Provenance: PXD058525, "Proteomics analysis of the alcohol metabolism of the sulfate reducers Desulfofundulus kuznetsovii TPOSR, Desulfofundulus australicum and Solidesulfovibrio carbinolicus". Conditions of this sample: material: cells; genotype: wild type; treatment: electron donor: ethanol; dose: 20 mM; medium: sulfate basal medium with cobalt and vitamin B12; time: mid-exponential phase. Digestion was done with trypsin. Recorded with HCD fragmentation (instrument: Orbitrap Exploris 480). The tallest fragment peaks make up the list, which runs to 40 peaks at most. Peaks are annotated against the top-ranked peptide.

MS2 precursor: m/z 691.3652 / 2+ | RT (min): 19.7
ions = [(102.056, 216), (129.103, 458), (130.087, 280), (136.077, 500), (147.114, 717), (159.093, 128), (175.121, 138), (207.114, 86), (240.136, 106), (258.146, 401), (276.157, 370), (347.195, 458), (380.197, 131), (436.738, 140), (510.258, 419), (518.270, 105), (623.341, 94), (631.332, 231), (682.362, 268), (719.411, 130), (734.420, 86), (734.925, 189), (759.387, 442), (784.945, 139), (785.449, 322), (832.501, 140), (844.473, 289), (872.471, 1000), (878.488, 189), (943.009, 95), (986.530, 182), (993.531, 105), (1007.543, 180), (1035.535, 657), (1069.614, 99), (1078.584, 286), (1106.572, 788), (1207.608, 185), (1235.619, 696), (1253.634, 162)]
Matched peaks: imm(E) = 102.056 | y1-H2O = 129.103 | y1-NH3 = 130.087 | imm(Y) = 136.077 | y1 = 147.114 | y2-H2O = 258.146 | y2 = 276.157 | y3 = 347.195 | b6^2 = 380.197 | b7^2 = 436.738 | y4 = 510.258 | b8^2 = 518.270 | y5 = 623.341 | b5 = 631.332 | parent-H2O^2 = 682.362 | b6 = 759.387 | a7 = 844.473 | b7 = 872.471 | y8 = 993.531 | a8 = 1007.543 | b8 = 1035.535 | a9 = 1078.584 | b9 = 1106.572 | b10 = 1235.619
Best match: MTRLEQIYAEK
Chance of being right: 99%
Formula: C60H100N16O19S | Calculated mass: 1380.7071 Da | Bond coverage: 7 of 10 | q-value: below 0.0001 | From protein: Large ribosomal subunit protein uL5 (rplE, A0A4P6HML8) | Observed mass: 1380.716 Da | Residues whose order the peaks leave open: M1-R3, L4-E5